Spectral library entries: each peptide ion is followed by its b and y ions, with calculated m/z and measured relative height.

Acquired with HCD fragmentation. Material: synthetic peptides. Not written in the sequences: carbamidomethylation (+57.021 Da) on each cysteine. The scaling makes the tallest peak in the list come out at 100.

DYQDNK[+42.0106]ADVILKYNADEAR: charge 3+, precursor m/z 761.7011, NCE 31
175.119 [11] y1
246.156 [24] y2
279.098 [25] b2
375.199 [22] y3
407.156 [8] b3
483.736 [27] y8^2+
490.226 [11] y4
522.183 [2] b4
540.278 [16] y9^2+
561.263 [15] y5
596.820 [16] y10^2+
636.226 [2] b5
646.354 [15] y11^2+
675.306 [39] y6
703.867 [22] y12^2+
739.386 [39] y13^2+
806.332 [7] b6
824.439 [21] y14^2+
838.369 [100] y7
881.460 [28] y15^2+
938.974 [62] y16^2+
966.464 [62] y8
992.396 [2] b8
1003.003 [18] y17^2+
1079.548 [59] y9
1192.632 [32] y10
1291.700 [13] y11
1406.727 [15] y12
1477.765 [17] y13

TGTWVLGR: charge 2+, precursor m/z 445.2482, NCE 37
159.076 [30] b2
175.119 [67] y1
232.140 [22] y2
345.224 [59] y3
444.293 [100] y4
630.372 [58] y5
731.420 [11] y6
788.441 [11] y7

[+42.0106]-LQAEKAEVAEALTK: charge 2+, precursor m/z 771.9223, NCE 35
147.113 [23] y1
248.160 [56] y2
284.160 [100] b2
355.198 [50] b3
361.245 [18] y3
432.282 [26] y4
456.245 [8] b8^2+
484.240 [15] b4
491.764 [10] b9^2+
530.306 [8] y10^2+
556.285 [5] b10^2+
561.324 [14] y5
594.827 [2] y11^2+
612.335 [3] b5
630.346 [6] y12^2+
632.361 [17] y6
683.372 [14] b6
694.375 [6] y13^2+
698.870 [2] b13^2+
731.430 [15] y7
812.415 [27] b7
860.472 [17] y8
911.483 [15] b8
931.509 [38] y9
982.520 [9] b9
1059.604 [23] y10
1111.563 [7] b10
1182.600 [9] b11
1188.647 [23] y11
1259.684 [16] y12

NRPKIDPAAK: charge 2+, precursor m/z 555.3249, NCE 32
147.113 [13] y1
218.150 [19] y2
271.151 [10] b2
289.187 [4] y3
362.709 [2] b6^2+
386.240 [94] y4
411.235 [2] b7^2+
446.754 [9] b8^2+
482.272 [17] b9^2+
496.299 [2] b4
501.267 [2] y5
609.383 [4] b5
724.410 [100] b6
821.463 [2] b7
839.499 [7] y8
892.500 [8] b8
963.537 [8] b9

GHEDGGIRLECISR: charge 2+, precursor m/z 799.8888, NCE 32
175.119 [14] y1
195.088 [22] b2
262.151 [2] y2
324.130 [6] b3
375.235 [2] y3
439.157 [5] b4
535.266 [8] y4
553.200 [2] b6
580.814 [100] y10^2+
612.775 [3] b11^2+
638.327 [21] y11^2+
664.308 [4] y5
666.284 [3] b7
669.317 [2] b12^2+
702.849 [4] y12^2+
712.833 [3] b13^2+
771.378 [2] y13^2+
777.392 [9] y6
822.385 [2] b8
1064.512 [4] b10
1160.620 [2] y10
1224.543 [2] b11
1424.659 [4] b13